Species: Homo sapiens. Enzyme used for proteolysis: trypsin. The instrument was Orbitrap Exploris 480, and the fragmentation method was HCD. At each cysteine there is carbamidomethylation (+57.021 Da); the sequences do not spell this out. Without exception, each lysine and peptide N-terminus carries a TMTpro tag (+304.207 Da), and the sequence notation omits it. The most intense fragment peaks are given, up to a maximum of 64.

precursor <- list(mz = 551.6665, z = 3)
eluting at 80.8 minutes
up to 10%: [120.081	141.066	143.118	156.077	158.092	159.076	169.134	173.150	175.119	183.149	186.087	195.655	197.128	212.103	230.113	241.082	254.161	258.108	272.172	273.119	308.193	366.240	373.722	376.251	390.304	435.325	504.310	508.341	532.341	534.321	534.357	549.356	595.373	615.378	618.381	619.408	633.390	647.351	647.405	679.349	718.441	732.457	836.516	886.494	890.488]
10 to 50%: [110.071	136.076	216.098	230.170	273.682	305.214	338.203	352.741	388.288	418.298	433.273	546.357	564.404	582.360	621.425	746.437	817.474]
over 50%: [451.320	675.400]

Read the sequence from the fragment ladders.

The precursor sits at m/z 551.6665 with charge 3+, so the neutral mass is 1651.978 Da.

y fragments, read from the C-terminus, starting with one water and one proton (19.018):
y1 451.320: +432.302 = K(+304.21)
y2 564.404: +113.084 = L/I
y3 621.425: +57.021 = G
y5 836.516: +215.091 = maybe N + T, or Q + S; order not shown
Last y -> MH+ (whole peptide): 816.47 = an unresolved gap

b series, read from the N-terminus, starting from a proton (1.007):
b1 418.298: +417.291 = L/I with the terminal +304.21
b2 546.357: +128.059 = Q
b3 675.400: +129.043 = E
b4 746.437: +71.037 = A
b5 817.474: +71.037 = A

Together the steps give LQEAA[215.091]GLK, with each open stretch written as its mass. L stands for leucine or isoleucine, which have the same mass.

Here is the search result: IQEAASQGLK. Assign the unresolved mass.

- SQ: calculated 215.091, observed 215.091
Calculated mass 1651.975 Da; observed 1651.978 Da.

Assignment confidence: 99%
Fragment matches: y_1 = 451.320, y_2 = 564.404, y_3 = 621.425, y_5 = 836.516, b_1 = 418.298, b_2 = 546.357, b_3 = 675.400, b_4 = 746.437, b_5 = 817.474, y_4-NH3 = 732.457, b_6-H2O = 886.494, a_1 = 390.304, a_3 = 647.405, a_4 = 718.441, int. AS-H2O = 141.066, int. QG-CO = 158.092, int. AS = 159.076, int. QG = 186.087, int. AAS-H2O = 212.103, int. SQ = 216.098, int. AAS = 230.113, int. QE = 258.108, int. SQG = 273.119, intact tag = 305.214